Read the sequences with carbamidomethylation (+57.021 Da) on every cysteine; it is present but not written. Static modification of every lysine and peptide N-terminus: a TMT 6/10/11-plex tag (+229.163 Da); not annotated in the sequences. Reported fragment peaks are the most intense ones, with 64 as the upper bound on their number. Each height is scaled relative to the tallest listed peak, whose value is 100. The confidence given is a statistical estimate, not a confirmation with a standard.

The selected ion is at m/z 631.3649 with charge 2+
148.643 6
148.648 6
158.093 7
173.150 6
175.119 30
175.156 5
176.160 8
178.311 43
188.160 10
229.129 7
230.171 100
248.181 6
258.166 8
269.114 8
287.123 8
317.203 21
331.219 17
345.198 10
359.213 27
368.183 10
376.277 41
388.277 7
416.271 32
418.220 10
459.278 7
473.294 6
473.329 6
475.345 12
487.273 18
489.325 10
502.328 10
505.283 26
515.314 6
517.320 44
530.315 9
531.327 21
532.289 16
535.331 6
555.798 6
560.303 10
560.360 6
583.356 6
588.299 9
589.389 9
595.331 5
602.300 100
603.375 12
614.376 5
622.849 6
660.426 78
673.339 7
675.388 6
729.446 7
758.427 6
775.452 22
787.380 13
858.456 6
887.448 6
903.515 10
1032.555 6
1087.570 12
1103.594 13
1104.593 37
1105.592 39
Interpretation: EQN(deam)ANVK (secure, 99%)
Modifications: deamidation on N3; Molecular formula: C48[13C]8H94N12[15N]2O18; Intensity explained: 44%; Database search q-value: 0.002; Measured neutral mass: 1260.715 Da; Residues whose order the peaks leave open: none
Interpreted peaks: b3 = 602.300, tag ion = 230.171, y4 = 660.426, y1 = 376.277, b1 = 359.213, y5 = 775.452, b2 = 487.273, a1 = 331.219, b5 = 787.380, y2 = 475.345, y6 = 903.515, y3 = 589.389, a2 = 459.278, b4 = 673.339, precursor-NH3(2+) = 622.849, y5-NH3 = 758.427

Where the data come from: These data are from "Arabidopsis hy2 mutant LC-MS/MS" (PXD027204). Sample species: Arabidopsis thaliana. Seedlings lysed in urea/SDS buffer, FASP digestion, TMT6 labelling, offline pre-fractionation on Ultimate 3000, nano-LC-MS/MS on Orbitrap Fusion Lumos with EASY-nLC; Proteome Discoverer 2.1 and Scaffold Q+. Recorded for this sample: strain: Col-4; material: seedlings; genotype: wild type; medium: half-strength Murashige and Skoog, 1% sucrose, agar; fraction: 5. Digestion enzyme: trypsin. Instrument: Orbitrap Fusion Lumos (fragmentation by HCD).